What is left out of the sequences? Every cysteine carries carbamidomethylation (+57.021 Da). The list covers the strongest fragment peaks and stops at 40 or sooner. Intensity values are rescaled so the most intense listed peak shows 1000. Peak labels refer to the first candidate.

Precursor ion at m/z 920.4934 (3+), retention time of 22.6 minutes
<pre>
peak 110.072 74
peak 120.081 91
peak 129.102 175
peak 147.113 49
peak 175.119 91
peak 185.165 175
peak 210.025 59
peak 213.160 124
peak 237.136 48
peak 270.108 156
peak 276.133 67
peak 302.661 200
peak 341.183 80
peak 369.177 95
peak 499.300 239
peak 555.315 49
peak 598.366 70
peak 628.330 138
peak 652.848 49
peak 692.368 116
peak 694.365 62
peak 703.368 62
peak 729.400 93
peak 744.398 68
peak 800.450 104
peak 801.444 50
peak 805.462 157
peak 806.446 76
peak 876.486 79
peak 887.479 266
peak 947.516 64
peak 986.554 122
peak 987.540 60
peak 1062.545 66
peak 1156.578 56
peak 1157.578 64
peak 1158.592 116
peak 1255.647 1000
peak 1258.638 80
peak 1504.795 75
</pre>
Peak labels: y1 175.119, y5 499.300, y6 598.366, y7 729.400, y8 800.450, y9 887.479, y10 986.554, y12 1158.592, y13 1255.647, y13²⁺ 628.330, b2 213.160, b5 555.315, b6 692.368, b7 805.462, b8 876.486, b9 947.516, b10 1062.545, b12²⁺ 652.848, b13²⁺ 703.368, b14 1504.795, b15²⁺ 801.444, b13-H2O²⁺ 694.365, b14-NH3²⁺ 744.398, a2 185.165, VH internal 237.136, PGD internal 270.108, VPGD internal 369.177, imm. H 110.072
Peptide candidates:
#1 VLENVHIAAN[+0.9840]KNTVPGDVSAMVPGGIR | 80%
#2 VLENVHIAANKN[+0.9840]TVPGDVSAMVPGGIR | 20%
Taxon: Brachypodium distachyon | Observed mass: 2758.458 Da

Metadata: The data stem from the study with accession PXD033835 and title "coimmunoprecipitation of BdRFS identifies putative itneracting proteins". The sample under study is from Brachypodium distachyon. The sample: material: leaf; health: healthy; extract: co-immunoprecipitation eluate, in-gel trypsin digest. enzyme=trypsin. Mass spectrometer Q Exactive HF, fragmentation HCD.